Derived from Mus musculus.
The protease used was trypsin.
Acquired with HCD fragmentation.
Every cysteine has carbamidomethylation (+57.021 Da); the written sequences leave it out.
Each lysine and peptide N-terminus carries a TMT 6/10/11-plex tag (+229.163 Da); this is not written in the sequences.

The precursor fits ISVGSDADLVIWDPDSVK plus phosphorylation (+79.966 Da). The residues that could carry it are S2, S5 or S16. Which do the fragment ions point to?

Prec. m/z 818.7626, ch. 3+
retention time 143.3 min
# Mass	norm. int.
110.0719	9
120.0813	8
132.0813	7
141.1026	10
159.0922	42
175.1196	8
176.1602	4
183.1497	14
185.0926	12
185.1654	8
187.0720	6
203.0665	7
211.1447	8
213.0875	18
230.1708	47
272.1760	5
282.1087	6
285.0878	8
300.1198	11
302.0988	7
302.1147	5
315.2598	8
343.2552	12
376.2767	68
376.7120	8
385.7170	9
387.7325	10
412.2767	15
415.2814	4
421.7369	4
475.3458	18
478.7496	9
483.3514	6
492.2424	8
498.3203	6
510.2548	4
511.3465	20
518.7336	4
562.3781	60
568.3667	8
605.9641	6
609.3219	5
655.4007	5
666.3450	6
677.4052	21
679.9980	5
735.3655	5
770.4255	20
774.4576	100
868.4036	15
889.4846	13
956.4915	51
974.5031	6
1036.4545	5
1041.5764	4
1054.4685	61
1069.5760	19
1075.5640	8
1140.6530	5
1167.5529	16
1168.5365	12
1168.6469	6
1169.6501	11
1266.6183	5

b2 at 510.2548, b3 at 609.3219 and b4 at 666.3450: consistent with S2, not with S5. y3 at 562.3781, y5 at 774.4576 and b8 at 1054.4685 can be matched with the modification on S2, but not with it on S16. The peptide is IS(ph)VGSDADLVIWDPDSVK, with the modification on S2.

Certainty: high
Annotated peaks: 159.0922 is immonium W | 185.0926 is DP-CO internal | 187.0720 is DA internal | 203.0665 is SD internal | 213.0875 is DP internal | 230.1708 is whole tag | 282.1087 is PDS-H2O internal | 300.1198 is PDS internal | 302.0988 is DAD internal | 302.1147 is WD internal | 315.2598 is a1 | 343.2552 is b1 | 376.2767 is y1 | 387.7325 is y5(2+) | 412.2767 is b2-H3PO4 | 475.3458 is y2 | 492.2424 is b2-H2O | 510.2548 is b2 | 511.3465 is b3-H3PO4 | 562.3781 is y3 | 568.3667 is b4-H3PO4 | 609.3219 is b3 | 655.4007 is b5-H3PO4 | 666.3450 is b4 | 677.4052 is y4 | 735.3655 is b5-H2O | 770.4255 is b6-H3PO4 | 774.4576 is y5 | 868.4036 is b6 | 889.4846 is y6 | 956.4915 is b8-H3PO4 | 1036.4545 is b8-H2O | 1054.4685 is b8 | 1069.5760 is b9-H3PO4 | 1075.5640 is y7 | 1167.5529 is b9 | 1168.6469 is b10-H3PO4 | 1266.6183 is b10